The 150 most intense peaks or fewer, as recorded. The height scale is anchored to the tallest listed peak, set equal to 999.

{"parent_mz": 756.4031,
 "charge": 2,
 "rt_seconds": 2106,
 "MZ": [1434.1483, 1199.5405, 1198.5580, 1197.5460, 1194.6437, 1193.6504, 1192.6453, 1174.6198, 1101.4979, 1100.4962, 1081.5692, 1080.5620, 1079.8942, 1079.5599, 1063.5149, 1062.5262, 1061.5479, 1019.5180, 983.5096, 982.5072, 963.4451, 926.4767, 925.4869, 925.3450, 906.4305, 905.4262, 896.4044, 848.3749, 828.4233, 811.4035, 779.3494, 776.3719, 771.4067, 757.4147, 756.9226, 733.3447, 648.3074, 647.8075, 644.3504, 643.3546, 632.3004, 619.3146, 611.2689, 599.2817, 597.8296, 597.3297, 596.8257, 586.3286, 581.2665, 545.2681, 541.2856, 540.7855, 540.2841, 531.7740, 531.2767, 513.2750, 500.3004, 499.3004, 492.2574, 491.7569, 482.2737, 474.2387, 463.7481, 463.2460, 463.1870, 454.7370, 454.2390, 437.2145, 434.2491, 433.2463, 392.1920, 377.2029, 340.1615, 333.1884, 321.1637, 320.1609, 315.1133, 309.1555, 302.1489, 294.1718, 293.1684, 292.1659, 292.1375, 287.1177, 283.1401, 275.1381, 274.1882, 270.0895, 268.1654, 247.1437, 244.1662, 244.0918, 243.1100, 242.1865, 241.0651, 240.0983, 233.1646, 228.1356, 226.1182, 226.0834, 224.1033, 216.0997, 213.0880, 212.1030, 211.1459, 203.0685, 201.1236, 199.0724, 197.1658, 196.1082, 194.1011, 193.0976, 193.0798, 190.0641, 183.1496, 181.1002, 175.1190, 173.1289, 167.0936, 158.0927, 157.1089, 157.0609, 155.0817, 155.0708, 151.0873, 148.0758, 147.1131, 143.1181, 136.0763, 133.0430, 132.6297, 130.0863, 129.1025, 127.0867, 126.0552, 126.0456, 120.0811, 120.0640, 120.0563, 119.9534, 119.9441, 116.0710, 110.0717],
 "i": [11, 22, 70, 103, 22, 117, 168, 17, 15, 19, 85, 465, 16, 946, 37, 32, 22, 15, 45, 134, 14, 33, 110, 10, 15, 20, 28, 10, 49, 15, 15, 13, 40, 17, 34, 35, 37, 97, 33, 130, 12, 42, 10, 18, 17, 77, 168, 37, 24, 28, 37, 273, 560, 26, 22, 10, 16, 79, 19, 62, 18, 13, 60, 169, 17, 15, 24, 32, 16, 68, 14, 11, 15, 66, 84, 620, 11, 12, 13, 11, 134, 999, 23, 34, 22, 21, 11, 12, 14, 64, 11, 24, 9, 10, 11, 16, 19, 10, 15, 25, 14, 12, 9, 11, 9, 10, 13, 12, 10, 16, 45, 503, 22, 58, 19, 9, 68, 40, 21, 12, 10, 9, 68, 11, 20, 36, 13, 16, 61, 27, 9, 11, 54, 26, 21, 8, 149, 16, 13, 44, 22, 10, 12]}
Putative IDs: {"(cam)-YVLPGPGQGSPQVR": "60%"}
Annotated peaks: 175.1190: y1+, 274.1882: y2+, 499.3004: y4+, 586.3286: y5+, 643.3546: y6+, 771.4067: y7+, 925.4869: y9+, 463.2460: y9++, 982.5072: y10+, 491.7569: y10++, 1079.5599: y11+, 540.2841: y11++, 1192.6453: y12+, 596.8257: y12++, 320.1609: b2+, 433.2463: b3+, 926.4767: b9+, 157.1089: y1-H2O+, 158.0927: y1-NH3+, 482.2737: y4-NH3+, 377.2029: y7-H2O++, 811.4035: y8-NH3+, 454.2390: y9-H2O++, 1061.5479: y11-H2O+, 1062.5262: y11-NH3+, 531.2767: y11-H2O++, 531.7740: y11-NH3++, 302.1489: b2-H2O+, 193.0976: a1+, 292.1659: a2+, 127.0867: int PG-CO, 155.0817: int PG, 183.1496: int LP-CO, 211.1459: int LP, 212.1030: int GPG, 226.1182: int PQ, 228.1356: int QV, 243.1100: int GQG, 268.1654: int LPG, 283.1401: int PGQ, 309.1555: int PGPG, 340.1615: int GPGQ, 437.2145: int PGPGQ, 136.0763: imm(Y), 194.1011: a1+ isotope, 293.1684: a2+ isotope, 294.1718: a2+ 2nd isotope, 321.1637: b2+ isotope, 434.2491: b3+ isotope, 454.7370: y9-H2O++ isotope, 463.7481: y9++ isotope, 492.2574: y10++ isotope, 500.3004: y4+ isotope, 540.7855: y11++ isotope, 541.2856: y11++ 2nd isotope, 597.3297: y12++ isotope, 597.8296: y12++ 2nd isotope, 983.5096: y10+ isotope, 1080.5620: y11+ isotope, 1081.5692: y11+ 2nd isotope, 1193.6504: y12+ isotope, 1194.6437: y12+ 2nd isotope

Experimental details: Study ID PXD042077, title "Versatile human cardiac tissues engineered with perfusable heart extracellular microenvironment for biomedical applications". Source species: Sus scrofa domesticus. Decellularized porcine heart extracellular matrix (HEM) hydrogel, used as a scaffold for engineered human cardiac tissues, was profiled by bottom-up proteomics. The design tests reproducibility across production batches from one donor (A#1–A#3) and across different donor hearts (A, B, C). Experimental condition: material: decellularized heart extracellular matrix hydrogel. Enzyme used for proteolysis: trypsin. The peptide ions were fragmented by HCD; the mass spectrometer was Q Exactive HF.